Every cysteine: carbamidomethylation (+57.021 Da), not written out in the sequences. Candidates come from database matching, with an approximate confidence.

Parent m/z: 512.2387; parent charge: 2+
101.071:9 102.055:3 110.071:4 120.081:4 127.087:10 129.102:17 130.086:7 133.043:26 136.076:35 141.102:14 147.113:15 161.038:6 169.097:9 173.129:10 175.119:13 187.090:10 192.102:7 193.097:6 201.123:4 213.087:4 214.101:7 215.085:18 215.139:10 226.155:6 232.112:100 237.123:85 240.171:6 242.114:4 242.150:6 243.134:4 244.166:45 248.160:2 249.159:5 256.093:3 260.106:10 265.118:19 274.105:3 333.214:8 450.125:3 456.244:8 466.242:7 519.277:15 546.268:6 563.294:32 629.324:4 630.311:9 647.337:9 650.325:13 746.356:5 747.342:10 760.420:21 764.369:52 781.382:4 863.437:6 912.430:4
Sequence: CVNSPGSFR
Certainty: 0.99
Calculated mass: 1022.4604 Da; Precursor mass error: +2.4 ppm; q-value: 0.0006; Species: Equus caballus; Measured neutral mass: 1022.463 Da; Residues whose order the peaks leave open: G6-F8
Fragment annotation: 175.119 [y1 +R] | 466.242 [y4 +GSF] | 563.294 [y5 +P] | 650.325 [y6 +S] | 764.369 [y7 +N] | 863.437 [y8 +V] | 260.106 [b2 +CV] | 546.268 [y5-NH3] | 746.356 [y7-H2O] | 747.342 [y7-NH3] | 133.043 [a1] | 232.112 [a2] | 242.114 [SPG internal] | 120.081 [immonium F]

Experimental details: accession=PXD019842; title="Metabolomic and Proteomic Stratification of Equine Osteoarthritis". Sample from Equus caballus. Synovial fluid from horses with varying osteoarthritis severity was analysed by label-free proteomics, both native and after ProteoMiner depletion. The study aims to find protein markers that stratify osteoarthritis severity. Sample details: material: synovial fluid; extract: ProteoMiner depleted. Enzyme used for proteolysis: trypsin. Instrument used: Q Exactive.